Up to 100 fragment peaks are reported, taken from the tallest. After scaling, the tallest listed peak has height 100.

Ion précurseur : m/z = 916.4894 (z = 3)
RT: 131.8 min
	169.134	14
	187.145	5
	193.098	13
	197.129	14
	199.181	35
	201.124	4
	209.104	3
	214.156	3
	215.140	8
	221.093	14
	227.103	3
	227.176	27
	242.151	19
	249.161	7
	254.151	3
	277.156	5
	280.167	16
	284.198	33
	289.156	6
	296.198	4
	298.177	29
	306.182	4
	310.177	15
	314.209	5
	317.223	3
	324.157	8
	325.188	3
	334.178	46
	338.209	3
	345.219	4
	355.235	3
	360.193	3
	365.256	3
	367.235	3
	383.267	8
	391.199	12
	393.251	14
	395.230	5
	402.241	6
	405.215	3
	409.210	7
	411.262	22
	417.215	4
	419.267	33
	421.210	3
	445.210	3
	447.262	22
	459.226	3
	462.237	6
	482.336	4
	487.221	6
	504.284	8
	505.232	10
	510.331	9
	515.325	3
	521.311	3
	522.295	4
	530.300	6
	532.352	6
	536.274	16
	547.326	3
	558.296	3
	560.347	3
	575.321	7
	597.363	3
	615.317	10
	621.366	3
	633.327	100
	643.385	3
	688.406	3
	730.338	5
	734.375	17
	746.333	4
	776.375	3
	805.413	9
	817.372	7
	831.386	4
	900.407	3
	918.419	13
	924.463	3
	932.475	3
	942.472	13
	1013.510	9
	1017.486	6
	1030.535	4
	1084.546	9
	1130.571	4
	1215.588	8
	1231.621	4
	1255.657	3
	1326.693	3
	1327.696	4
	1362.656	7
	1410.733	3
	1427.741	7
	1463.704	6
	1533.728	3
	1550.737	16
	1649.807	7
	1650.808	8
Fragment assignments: y2 +YK (310.177) | y4 +PE (536.274) | y5 +P (633.327) | y6 +T (734.375) | y7 +A (805.413) | y8 +H (942.472) | y9 +A (1013.510) | y10 +A (1084.546) | y11 +M (1215.588) | y12 +F (1362.656) | y13 +T (1463.704) | y14 +S (1550.737) | y15 +V (1649.807) | y17(2+) +TL (932.475) | y19(2+) +PV (1030.535) | b2 +IL (227.176) | b3 +G (284.198) | b4 +Y (447.262) | b5 +L (560.347) | b6 +Q (688.406) | y3-H2O (421.210) | y5-H2O (615.317) | y8-H2O (924.463) | a2 (199.181) | a4 (419.267) | a5 (532.352) | int. PV-CO (169.134) | int. TL-CO (187.145) | int. GY-CO (193.098) | int. PV (197.129) | int. VT (201.124) | int. AH (209.104) | int. LQ-CO (214.156) | int. TL (215.140) | int. GY (221.093) | int. PE (227.103) | int. LQ (242.151) | int. YL-CO (249.161) | int. YL (277.156) | int. PVT-H2O (280.167) | int. VTL-H2O (296.198) | int. PVT (298.177) | int. VTL (314.209) | int. PPE (324.157) | int. QPV (325.188) | int. LGY (334.178) | int. YLQ (405.215) | int. PVTL (411.262) | int. GYLQ (462.237) | int. PPEY (487.221) | int. PVTLV (510.331) | int. PVTLVS (597.363) | y15 isotope (1650.808)
Assignment: ILGYLQPVTLVSTFMAAHATPPEYK
Conf.: 0.99
Molecular formula: C129H199N29O35S; Mass error: +2.2 ppm; Share of listed intensity explained: 75%; Bond coverage: 19 of 24; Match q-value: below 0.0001; Stretches of unproven order: P7-V8, T9-L10, P22-E23, Y24-K25

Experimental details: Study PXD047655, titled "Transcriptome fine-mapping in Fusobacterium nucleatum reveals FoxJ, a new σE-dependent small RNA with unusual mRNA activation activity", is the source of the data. The sample is from Fusobacterium nucleatum subsp. nucleatum ATCC 23726. Sample conditions: strain: ATCC 23726; material: cells; genome: NZ_CP028109.1. The sample was digested using trypsin. Mass spectrometer Orbitrap Fusion, fragmentation HCD.